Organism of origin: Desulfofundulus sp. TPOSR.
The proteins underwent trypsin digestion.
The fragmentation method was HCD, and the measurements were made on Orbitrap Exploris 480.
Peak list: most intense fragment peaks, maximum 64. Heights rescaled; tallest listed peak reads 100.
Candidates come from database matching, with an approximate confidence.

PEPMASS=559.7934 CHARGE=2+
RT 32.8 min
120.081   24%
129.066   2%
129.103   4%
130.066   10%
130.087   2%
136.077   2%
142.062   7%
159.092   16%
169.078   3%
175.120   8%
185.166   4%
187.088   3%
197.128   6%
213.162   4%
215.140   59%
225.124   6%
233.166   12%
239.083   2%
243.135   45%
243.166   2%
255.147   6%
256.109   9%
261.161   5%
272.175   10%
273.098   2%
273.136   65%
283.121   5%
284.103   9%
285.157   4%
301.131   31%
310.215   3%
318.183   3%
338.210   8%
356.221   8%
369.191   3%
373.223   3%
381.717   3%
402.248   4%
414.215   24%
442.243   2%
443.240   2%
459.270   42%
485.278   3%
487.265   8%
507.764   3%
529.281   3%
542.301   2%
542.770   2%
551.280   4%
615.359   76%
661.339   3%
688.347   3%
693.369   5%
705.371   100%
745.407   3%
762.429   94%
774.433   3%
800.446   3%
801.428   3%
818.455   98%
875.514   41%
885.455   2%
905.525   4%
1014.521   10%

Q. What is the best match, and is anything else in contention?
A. NWLFANTPR - near certain

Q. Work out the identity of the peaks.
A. F immonium = 120.081, W immonium = 159.092, y(1) = 175.120, int(LF-CO) = 233.166, y(2)-NH3 = 255.147, int(LF) = 261.161, y(2) = 272.175, a(2) = 273.136, b(2)-H2O = 283.121, b(2)-NH3 = 284.103, b(2) = 301.131, y(3) = 373.223, b(3) = 414.215, y(4) = 487.265, parent-NH3 2+ = 551.280, y(6)-NH3 = 688.347, y(6) = 705.371, y(7)-H2O = 800.446, y(7)-NH3 = 801.428, y(7) = 818.455
Likely also present: EIIFGVGGGIR/2 at m/z 559.32, with b(2) = 243.135, b(3) = 356.221, y(4) = 402.248, y(5) = 459.270, y(7) = 615.359, y(8) = 762.429, y(9) = 875.514